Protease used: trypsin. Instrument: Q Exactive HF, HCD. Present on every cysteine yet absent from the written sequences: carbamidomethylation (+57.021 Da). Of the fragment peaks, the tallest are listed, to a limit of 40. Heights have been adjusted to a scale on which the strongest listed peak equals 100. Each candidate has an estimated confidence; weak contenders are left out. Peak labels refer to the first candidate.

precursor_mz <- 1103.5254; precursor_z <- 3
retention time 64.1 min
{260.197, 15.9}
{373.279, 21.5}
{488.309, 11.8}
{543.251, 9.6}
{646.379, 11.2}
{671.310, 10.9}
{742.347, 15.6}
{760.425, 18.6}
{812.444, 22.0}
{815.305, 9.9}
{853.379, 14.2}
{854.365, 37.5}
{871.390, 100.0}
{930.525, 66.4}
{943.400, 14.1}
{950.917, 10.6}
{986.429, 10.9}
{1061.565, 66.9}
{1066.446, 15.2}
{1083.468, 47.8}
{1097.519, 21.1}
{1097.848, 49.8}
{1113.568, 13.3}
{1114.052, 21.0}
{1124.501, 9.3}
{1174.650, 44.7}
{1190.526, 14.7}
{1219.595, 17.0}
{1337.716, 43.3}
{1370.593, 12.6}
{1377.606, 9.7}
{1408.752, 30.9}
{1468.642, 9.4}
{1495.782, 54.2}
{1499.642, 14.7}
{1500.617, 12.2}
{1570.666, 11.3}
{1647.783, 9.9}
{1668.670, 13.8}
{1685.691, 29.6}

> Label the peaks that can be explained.
260.20 y2 +LK; 373.28 y3 +L; 488.31 y4 +D; 646.38 y6 +SA; 760.43 y7 +N; 930.53 y9 +GL; 1061.57 y10 +M; 1174.65 y11 +L; 1337.72 y12 +Y; 1408.75 y13 +A; 1495.78 y14 +S; 812.44 y15^2+ +K; 1219.60 y23^2+; 543.25 b4; 671.31 b5 +Q; 742.35 b6 +A; 871.39 b7 +E; 1083.47 b9 +PD; 1370.59 b12 +GTE; 1499.64 b13 +E; 1570.67 b14 +A; 1685.69 b15 +D; 950.92 b17^2+ +KS; 986.43 b18^2+ +A; 1124.50 b20^2+ +YL; 1468.64 b27^2+; 853.38 b7-H2O; 854.37 b7-NH3; 1066.45 b9-NH3; 1668.67 b15-NH3; 1097.52 prec-H2O^3+; 1097.85 prec-NH3^3+

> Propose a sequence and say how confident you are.
QREEQAEPDGTEEADKSAYLMGLNSADLLK, probability 0.99

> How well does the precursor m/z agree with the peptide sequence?
Theoretical m/z 1103.5244; mass error +0.9 ppm.